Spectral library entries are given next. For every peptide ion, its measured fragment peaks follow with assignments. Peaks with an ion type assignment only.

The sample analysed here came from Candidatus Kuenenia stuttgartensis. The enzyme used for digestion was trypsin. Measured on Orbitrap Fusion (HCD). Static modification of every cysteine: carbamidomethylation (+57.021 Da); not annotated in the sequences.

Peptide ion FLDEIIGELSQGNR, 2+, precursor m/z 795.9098
1. 120.082;15 = Imm-F
2. 175.120;4 = y1
3. 201.125;8 = int(LS)
4. 229.119;9 = int(LD)
5. 233.166;20 = a2
6. 243.135;3 = int(EI)
7. 245.078;13 = int(DE)
8. 261.161;13 = b2
9. 346.185;6 = y3
10. 358.163;20 = int(LDE)
11. 376.189;18 = b3
12. 471.247;8 = int(LDEI)
13. 474.244;5 = y4
14. 477.237;6 = a4
15. 487.221;3 = b4-H2O
16. 505.232;27 = b4
17. 561.277;17 = y5
18. 590.322;11 = a5
19. 600.306;3 = b5-H2O
20. 618.316;11 = b5
21. 674.361;18 = y6
22. 803.405;12 = y7
23. 842.415;3 = y8-H2O
24. 843.399;4 = y8-NH3
25. 860.427;100 = y8
26. 955.500;2 = y9-H2O
27. 956.485;3 = y9-NH3
28. 973.511;85 = y9
29. 1086.595;20 = y10
30. 1215.639;9 = y11
31. 1330.666;22 = y12
Certainty: high, 99%

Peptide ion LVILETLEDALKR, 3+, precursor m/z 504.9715
1. 175.120;15 = y1
2. 185.166;100 = a2
3. 187.145;8 = int(TL-CO)
4. 199.182;56 = int(IL-CO)
5. 213.088;5 = int(ET-H2O)
6. 213.161;53 = b2
7. 215.140;18 = int(TL)
8. 227.177;32 = int(IL)
9. 231.099;5 = int(ET)
10. 243.135;19 = int(LE)
11. 303.215;6 = y2
12. 326.173;11 = int(LET-H2O)
13. 326.246;7 = b3
14. 344.183;11 = int(LET)
15. 356.220;6 = int(ILE)
16. 416.300;6 = y3
17. 422.750;8 = y7++
18. 457.268;4 = int(ILET)
19. 464.270;5 = y8-H2O++
20. 473.274;21 = y8++
21. 487.337;22 = y4
22. 528.791;26 = y9-H2O++
23. 537.796;23 = y9++
24. 585.333;9 = y5-NH3
25. 594.338;36 = y10++
26. 602.365;31 = y5
27. 650.880;19 = y11++
28. 731.409;60 = y6
29. 844.494;39 = y7
30. 945.541;63 = y8
31. 1056.573;12 = y9-H2O
32. 1074.584;62 = y9
33. 1187.669;15 = y10
Certainty: high, 99%